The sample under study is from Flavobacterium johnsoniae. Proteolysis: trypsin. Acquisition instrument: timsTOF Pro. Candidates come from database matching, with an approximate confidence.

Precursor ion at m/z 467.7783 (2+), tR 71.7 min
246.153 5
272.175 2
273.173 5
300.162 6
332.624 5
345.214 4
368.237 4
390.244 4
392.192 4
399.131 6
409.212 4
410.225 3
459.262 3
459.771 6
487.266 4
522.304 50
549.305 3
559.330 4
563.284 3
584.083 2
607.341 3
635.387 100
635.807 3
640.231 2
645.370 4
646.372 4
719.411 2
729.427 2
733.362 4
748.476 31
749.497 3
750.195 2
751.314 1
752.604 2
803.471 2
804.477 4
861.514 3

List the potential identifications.
WLILYAR
Confidence: 99%

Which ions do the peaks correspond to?
246.15 = y2, 272.18 = a2, 392.19 = y3-NH3, 409.21 = y3, 459.26 = parent-NH3++, 522.30 = y4, 635.39 = y5, 748.48 = y6